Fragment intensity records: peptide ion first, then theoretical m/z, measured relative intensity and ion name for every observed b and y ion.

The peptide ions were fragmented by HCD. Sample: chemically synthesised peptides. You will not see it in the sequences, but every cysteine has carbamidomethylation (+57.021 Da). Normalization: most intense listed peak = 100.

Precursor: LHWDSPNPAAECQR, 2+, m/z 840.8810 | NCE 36
175.119	11	y1
251.150	100	b2
303.178	2	y2
437.230	22	b3
463.208	10	y3
552.257	3	b4
663.288	3	y5
784.339	10	y13(2+)
831.378	30	y7
945.421	8	y8
1042.474	49	y9
1129.505	52	y10
1244.532	26	y11
1430.612	30	y12

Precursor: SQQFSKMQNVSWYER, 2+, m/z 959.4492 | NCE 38
175.119	45	y1
216.098	100	b2
304.162	12	y2
344.156	49	b3
467.225	19	y3
491.225	11	b4
578.257	4	b5
653.304	17	y4
670.824	3	y10(2+)
714.340	3	y11(2+)
740.336	51	y5
787.875	3	y12(2+)
837.392	6	b7
839.405	19	y6
953.448	38	y7
965.451	4	b8
1081.506	47	y8
1212.547	75	y9
1265.594	2	b11
1340.642	26	y10
1427.674	49	y11
1574.742	24	y12
1702.801	7	y13

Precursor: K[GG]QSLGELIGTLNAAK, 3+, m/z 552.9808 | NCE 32
147.113	9	y1
218.150	3	y2
289.187	5	y3
371.204	6	b2
379.196	3	b6(2+)
394.237	2	y8(2+)
403.230	10	y4
435.738	2	b7(2+)
458.236	3	b3
516.314	9	y5
571.320	7	b4
617.362	14	y6
628.341	8	b5
674.383	100	y7
757.384	52	b6
787.467	24	y8
870.468	50	b7
900.551	2	y9

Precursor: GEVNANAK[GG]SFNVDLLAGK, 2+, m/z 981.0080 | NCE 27
147.113	6	y1
187.071	14	b2
204.134	32	y2
275.171	58	y3
286.140	12	b3
388.255	35	y4
400.183	8	b4
471.220	22	b5
501.340	24	y5
585.263	7	b6
616.366	31	y6
653.362	5	y11(2+)
656.300	19	b7
673.328	6	b12(2+)
688.880	7	y12(2+)
715.435	12	y7
730.842	6	b13(2+)
745.902	11	y13(2+)
781.420	21	y14(2+)
787.384	4	b14(2+)
829.478	25	y8
838.442	27	y15(2+)
843.926	3	b15(2+)
879.444	9	b16(2+)
887.976	19	y16(2+)
898.438	24	b8
952.497	5	y17(2+)
976.546	28	y9
985.470	6	b9
1063.578	100	y10
1132.538	4	b10
1246.581	3	b11
1305.716	44	y11
1345.650	8	b12
1376.753	36	y12
1460.676	6	b13
1490.796	30	y13
1561.833	12	y14
1573.760	5	b14
1675.876	4	y15
1686.845	6	b15
1757.882	4	b16

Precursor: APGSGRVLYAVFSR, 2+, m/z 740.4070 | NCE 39
169.097	23	b2
175.119	100	y1
226.119	15	b3
262.151	19	y2
313.151	6	b4
369.716	5	b8(2+)
370.172	2	b5
409.219	24	y3
428.240	1	y7(2+)
451.248	40	b9(2+)
477.774	3	y8(2+)
486.767	20	b10(2+)
508.288	17	y4
526.273	22	b6
536.301	4	b11(2+)
555.825	5	y9(2+)
579.325	32	y5
584.335	8	y10(2+)
625.342	7	b7
627.851	6	y11(2+)
656.362	6	y12(2+)
704.888	20	y13(2+)
738.426	10	b8
742.388	49	y6
855.472	56	y7
901.489	26	b9
954.541	50	y8
972.526	46	b10
1071.595	29	b11
1218.663	6	b12
1305.695	7	b13

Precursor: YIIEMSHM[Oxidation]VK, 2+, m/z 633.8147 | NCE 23
147.113	5	y1
246.181	1	y2
277.155	69	b2
374.678	3	y6(2+)
390.239	13	b3
393.217	5	y3
439.199	6	y7(2+)
495.741	100	y8(2+)
519.281	15	b4
530.276	9	y4
552.283	16	y9(2+)
617.308	22	y5
650.322	4	b5
737.354	2	b6
748.348	30	y6
874.413	2	b7
877.391	50	y7
990.475	83	y8
1021.448	5	b8
1120.517	10	b9

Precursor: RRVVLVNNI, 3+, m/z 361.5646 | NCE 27
132.102	10	y1
256.177	12	b4(2+)
312.719	74	b5(2+)
362.253	45	b6(2+)
419.275	100	b7(2+)
476.296	83	b8(2+)
511.346	1	b4
624.430	6	b5
723.499	3	b6
837.542	4	b7

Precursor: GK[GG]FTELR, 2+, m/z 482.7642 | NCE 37
175.119	17	y1
288.203	28	y2
300.167	6	b2
333.184	3	y5(2+)
417.246	8	y3
447.235	2	b3
454.253	2	y6(2+)
518.293	30	y4
665.362	100	y5

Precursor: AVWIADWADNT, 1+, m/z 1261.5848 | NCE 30
171.113	6	b2
234.108	3	y2
349.135	1	y3
357.192	100	b3
420.173	2	y4
470.276	37	b4
541.313	17	b5
606.252	6	y5
656.340	19	b6
842.420	14	b7
913.457	10	b8
1028.484	2	b9

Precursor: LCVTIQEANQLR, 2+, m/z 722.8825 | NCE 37
175.119	48	y1
274.122	100	b2
288.203	11	y2
373.190	11	b3
416.262	8	y3
474.238	9	b4
530.305	15	y4
601.342	42	y5
730.384	40	y6
858.443	77	y7
971.527	47	y8
1072.575	81	y9
1171.643	47	y10

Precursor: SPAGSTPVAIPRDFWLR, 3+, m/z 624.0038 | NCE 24
175.119	2	y1
185.092	28	b2
256.129	22	b3
313.151	10	b4
400.183	6	b5
501.230	6	b6
621.351	3	y4
625.330	2	b13(2+)
685.391	51	y11(2+)
735.914	24	y12(2+)
779.430	30	y13(2+)
807.941	97	y14(2+)
843.460	100	y15(2+)
891.986	3	y16(2+)
892.479	3	y6

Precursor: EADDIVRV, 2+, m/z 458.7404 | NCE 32
118.086	10	y1
201.087	6	b2
243.674	2	y4(2+)
274.187	64	y2
373.256	100	y3
486.340	55	y4
601.367	48	y5
716.394	60	y6
787.431	14	y7